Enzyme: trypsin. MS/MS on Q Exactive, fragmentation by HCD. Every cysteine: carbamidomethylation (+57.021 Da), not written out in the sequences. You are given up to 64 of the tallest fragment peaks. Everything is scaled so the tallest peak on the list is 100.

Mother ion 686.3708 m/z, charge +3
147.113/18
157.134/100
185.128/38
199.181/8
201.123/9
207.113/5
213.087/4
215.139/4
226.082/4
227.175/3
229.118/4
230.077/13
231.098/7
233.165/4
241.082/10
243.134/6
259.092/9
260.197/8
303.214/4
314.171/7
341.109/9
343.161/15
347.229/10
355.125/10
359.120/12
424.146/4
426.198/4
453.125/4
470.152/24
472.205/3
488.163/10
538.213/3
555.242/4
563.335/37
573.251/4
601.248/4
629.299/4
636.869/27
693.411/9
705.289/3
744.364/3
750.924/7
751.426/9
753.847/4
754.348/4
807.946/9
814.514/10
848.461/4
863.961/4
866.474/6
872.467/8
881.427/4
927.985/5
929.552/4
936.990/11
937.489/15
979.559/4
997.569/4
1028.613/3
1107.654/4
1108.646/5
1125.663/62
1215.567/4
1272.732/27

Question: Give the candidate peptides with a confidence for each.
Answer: AIEENDIFPVDRPTISIK 0.99

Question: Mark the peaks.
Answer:
* 147.113 = y1
* 157.134 = a2
* 185.128 = b2
* 201.123 = int(IS)
* 215.139 = int(TI)
* 229.118 = int(DI)
* 230.077 = int(ND)
* 231.098 = int(EE-CO)
* 241.082 = int(EE-H2O)
* 243.134 = int(IE)
* 259.092 = int(EE)
* 260.197 = y2
* 314.171 = b3
* 341.109 = int(END-H2O)
* 343.161 = int(NDI)
* 347.229 = y3
* 359.120 = int(END)
* 472.205 = int(ENDI)
* 488.163 = int(EEND)
* 563.335 = y10^2
* 636.869 = y11^2
* 693.411 = y12^2
* 750.924 = y13^2
* 751.426 = y13^2 M+1
* 807.946 = y14^2
* 814.514 = y7
* 863.961 = y15-NH3^2
* 872.467 = y15^2
* 927.985 = y16-H2O^2
* 936.990 = y16^2
* 937.489 = y16^2 M+1
* 1028.613 = y9
* 1107.654 = y10-H2O
* 1108.646 = y10-NH3
* 1125.663 = y10
* 1272.732 = y11

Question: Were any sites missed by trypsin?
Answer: Zero missed sites.

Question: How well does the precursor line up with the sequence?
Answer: Expected m/z 686.3686; deviation +3.2 ppm.